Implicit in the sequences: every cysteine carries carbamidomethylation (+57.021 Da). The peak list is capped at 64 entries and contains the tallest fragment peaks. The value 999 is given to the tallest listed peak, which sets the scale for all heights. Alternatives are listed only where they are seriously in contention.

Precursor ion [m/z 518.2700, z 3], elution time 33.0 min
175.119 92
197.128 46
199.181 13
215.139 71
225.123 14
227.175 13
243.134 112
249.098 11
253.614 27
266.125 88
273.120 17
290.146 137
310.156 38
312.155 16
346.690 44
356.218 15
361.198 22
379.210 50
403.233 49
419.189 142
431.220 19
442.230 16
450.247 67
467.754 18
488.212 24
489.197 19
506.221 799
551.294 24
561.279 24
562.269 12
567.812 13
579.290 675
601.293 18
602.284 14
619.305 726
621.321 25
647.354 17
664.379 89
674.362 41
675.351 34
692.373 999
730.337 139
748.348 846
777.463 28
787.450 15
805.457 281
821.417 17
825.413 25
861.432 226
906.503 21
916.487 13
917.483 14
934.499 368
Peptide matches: {"HQLAEILEISEDR": "confident, 99%"}
PTMs: none | Precursor mass error: -0.7 ppm | Matched intensity: 98% | Bond coverage: 11 of 12 | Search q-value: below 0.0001 | Protein: Acyl carrier protein (acpP1, A0A0D8FWQ1) | Location: 16-28 | Organism: Ferrimicrobium acidiphilum
Interpreted peaks:
- 175.119: y1
- 290.146: y2
- 419.189: y3
- 506.221: y4
- 253.614: y4^2+
- 619.305: y5
- 310.156: y5^2+
- 748.348: y6
- 861.432: y7
- 431.220: y7^2+
- 266.125: b2
- 379.210: b3
- 450.247: b4
- 579.290: b5
- 692.373: b6
- 346.690: b6^2+
- 805.457: b7
- 403.233: b7^2+
- 934.499: b8
- 467.754: b8^2+
- 567.812: b10^2+
- 273.120: y2-17
- 488.212: y4-18
- 489.197: y4-17
- 601.293: y5-18
- 602.284: y5-17
- 730.337: y6-18
- 249.098: b2-17
- 361.198: b3-18
- 561.279: b5-18
- 674.362: b6-18
- 675.351: b6-17
- 787.450: b7-18
- 916.487: b8-18
- 551.294: a5
- 664.379: a6
- 777.463: a7
- 906.503: a8
- 199.181: IL-28 internal
- 215.139: EI-28 internal
- 225.123: EI-18 internal
- 227.175: IL internal
- 243.134: EI internal
- 356.218: EIL internal
- 442.230: QLAE internal
- 917.483: b8-18 isotope

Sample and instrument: organism=Ferrimicrobium acidiphilum DSM 19497. Recorded for this sample: strain: DSM 19497; material: cells. Cleavage enzyme: trypsin. The peptide ions were fragmented by HCD; the mass spectrometer was Orbitrap Fusion.